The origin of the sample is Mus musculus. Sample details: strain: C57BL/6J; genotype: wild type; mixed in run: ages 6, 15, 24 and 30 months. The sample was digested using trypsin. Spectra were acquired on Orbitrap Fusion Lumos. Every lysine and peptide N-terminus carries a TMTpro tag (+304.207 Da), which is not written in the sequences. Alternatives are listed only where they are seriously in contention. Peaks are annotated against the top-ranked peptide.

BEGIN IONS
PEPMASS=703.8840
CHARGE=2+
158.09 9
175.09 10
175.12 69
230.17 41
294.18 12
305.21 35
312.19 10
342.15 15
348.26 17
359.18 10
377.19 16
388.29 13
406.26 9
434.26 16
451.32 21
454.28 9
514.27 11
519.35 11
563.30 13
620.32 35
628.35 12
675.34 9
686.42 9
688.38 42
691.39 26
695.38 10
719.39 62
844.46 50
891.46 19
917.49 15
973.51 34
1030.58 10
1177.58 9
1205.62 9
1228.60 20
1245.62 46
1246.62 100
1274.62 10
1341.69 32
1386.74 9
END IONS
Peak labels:
158.09: y1-17
175.12: y1
294.18: int(PTL-18)
305.21: tag ion
312.19: int(PTL)
359.18: y2-18
377.19: y2
406.26: a1
434.26: b1
514.27: int(PTLW[Oxidation])
563.30: b2
620.32: b3
688.38: y5
691.39: a4
719.39: b4
844.46: y7
917.49: b6
973.51: y8
1030.58: b7
Best match: EEGVPTLW[Oxidation]R (strong)
Modified residues: oxidation on W8
Molecular formula: C57[13C]7H100N14[15N]2O19
Monoisotopic mass: 1405.7526 Da
Mass error: +0.6 ppm
Share of listed intensity explained: 53%
Backbone bonds with an ion: 7 of 8
Protein's organism: Mus musculus
Neutral mass: 1405.753 Da